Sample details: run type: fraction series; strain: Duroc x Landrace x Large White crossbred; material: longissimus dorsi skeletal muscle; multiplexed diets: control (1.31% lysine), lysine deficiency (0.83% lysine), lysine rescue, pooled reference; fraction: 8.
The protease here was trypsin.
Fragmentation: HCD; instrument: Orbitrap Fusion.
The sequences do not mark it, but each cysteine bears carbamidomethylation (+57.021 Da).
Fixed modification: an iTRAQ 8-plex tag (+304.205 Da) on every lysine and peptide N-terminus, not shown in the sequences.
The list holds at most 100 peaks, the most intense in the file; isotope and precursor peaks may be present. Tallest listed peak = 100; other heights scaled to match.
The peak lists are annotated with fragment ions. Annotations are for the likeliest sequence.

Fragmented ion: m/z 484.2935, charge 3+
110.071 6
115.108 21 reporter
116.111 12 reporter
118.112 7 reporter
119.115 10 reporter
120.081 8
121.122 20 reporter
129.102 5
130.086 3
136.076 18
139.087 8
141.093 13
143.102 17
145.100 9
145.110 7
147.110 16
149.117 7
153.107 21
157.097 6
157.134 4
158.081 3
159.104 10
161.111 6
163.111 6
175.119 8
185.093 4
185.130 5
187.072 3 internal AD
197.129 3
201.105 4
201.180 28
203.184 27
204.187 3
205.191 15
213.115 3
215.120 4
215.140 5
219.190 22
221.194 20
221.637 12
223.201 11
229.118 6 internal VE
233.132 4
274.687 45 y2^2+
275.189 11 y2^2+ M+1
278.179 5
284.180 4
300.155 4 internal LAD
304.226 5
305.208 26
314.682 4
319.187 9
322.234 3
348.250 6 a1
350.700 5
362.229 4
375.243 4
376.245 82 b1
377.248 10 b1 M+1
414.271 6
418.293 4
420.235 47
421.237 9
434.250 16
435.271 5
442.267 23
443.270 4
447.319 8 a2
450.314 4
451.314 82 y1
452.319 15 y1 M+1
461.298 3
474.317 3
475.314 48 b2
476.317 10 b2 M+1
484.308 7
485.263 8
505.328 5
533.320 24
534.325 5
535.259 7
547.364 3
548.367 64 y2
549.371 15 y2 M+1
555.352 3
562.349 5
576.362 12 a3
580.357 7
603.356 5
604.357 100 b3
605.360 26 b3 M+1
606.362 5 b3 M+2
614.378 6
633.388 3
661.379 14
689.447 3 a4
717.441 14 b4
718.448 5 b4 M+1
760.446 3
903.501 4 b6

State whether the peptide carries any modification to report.
None to report.

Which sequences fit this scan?
AVELADPK - confident, 99%

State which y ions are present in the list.
y1 and y2.

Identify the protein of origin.
Myosin-binding protein C, slow-type (MYBPC1, A0A4X1T308), residues 348 to 355; the same sequence is also encoded elsewhere (other genes: 11).

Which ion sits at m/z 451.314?
The m/z 451.314 peak is y1, meaning the last residue (K), charge 1+.